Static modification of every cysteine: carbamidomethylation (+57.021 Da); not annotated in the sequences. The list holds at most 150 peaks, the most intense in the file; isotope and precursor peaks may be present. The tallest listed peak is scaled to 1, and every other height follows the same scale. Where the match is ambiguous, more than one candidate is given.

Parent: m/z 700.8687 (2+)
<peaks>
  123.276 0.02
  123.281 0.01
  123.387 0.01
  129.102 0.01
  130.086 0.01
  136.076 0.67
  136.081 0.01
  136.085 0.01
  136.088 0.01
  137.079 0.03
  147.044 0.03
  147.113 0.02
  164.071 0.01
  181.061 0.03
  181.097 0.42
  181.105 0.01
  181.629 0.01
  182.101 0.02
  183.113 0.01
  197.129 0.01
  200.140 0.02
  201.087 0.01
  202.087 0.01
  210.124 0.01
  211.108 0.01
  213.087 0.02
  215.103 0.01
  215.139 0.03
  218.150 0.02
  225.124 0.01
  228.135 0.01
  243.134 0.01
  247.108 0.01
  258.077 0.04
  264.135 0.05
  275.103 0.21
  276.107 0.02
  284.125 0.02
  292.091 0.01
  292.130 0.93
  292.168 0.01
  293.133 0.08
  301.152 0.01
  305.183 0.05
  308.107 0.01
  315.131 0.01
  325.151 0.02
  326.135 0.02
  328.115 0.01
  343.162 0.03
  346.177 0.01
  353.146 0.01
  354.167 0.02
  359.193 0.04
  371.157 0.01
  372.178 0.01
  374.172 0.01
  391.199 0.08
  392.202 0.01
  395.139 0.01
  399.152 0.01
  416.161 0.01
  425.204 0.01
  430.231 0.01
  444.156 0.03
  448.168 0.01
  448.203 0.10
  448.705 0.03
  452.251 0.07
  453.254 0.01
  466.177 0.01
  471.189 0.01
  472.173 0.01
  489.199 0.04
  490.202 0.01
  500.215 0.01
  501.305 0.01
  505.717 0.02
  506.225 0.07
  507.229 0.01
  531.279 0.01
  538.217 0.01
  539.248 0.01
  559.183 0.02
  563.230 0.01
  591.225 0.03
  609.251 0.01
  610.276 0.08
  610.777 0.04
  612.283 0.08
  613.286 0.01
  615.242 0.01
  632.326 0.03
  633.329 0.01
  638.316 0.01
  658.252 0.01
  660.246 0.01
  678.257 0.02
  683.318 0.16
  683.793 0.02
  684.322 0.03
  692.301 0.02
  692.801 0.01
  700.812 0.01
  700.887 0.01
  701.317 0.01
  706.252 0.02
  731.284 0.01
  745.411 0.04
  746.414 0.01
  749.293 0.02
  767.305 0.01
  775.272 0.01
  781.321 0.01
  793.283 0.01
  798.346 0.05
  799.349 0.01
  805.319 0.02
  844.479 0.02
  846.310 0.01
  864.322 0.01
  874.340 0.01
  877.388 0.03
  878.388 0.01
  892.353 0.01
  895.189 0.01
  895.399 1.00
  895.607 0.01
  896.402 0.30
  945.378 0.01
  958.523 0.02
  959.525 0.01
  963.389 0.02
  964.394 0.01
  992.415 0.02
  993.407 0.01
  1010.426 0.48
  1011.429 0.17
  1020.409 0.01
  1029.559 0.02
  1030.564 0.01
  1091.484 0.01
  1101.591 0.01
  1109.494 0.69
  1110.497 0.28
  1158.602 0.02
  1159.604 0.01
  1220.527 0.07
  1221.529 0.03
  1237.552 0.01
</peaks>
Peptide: ELEANVITTAPDK
Match confidence: 0.90
Mods: none
Chemical formula: C60H101N15O23
Calculated mass: 1399.7195 Da
Matched intensity: 5%
Bonds covered: 10 of 12
What each peak is: 147.113 -> y1 +K, 359.193 -> y3 +PD, 430.231 -> y4 +A, 531.279 -> y5 +T, 632.326 -> y6 +T, 745.411 -> y7 +I, 844.479 -> y8 +V, 958.523 -> y9 +N, 1029.559 -> y10 +A, 1158.602 -> y11 +E, 243.134 -> b2 +EL, 372.178 -> b3 +E, 129.102 -> y1-H2O, 130.086 -> y1-NH3, 225.124 -> b2-H2O, 354.167 -> b3-H2O, 425.204 -> b4-H2O, 539.248 -> b5-H2O, 638.316 -> b6-H2O, 215.139 -> a2, 633.329 -> y6 13C, 746.414 -> y7 13C, 959.525 -> y9 13C, 1030.564 -> y10 13C, 1159.604 -> y11 13C
Likely also present: YQVDPDACFSAK, 2+, precursor 700.81. Ions: 218.150 -> y2, 292.130 -> b2, 305.183 -> y3, 391.199 -> b3, 452.251 -> y4, 506.225 -> b4, 612.283 -> y5, 683.318 -> y6, 798.346 -> y7, 895.399 -> y8, 1010.426 -> y9, 1109.494 -> y10, 1237.552 -> y11

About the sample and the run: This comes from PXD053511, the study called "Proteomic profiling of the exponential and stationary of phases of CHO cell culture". Sample source (organism): Cricetulus griseus. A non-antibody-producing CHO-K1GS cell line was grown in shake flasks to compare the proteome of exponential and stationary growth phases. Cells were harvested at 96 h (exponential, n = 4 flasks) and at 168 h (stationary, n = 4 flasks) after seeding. enzyme=trypsin. Which instrument and fragmentation? Orbitrap Eclipse and HCD.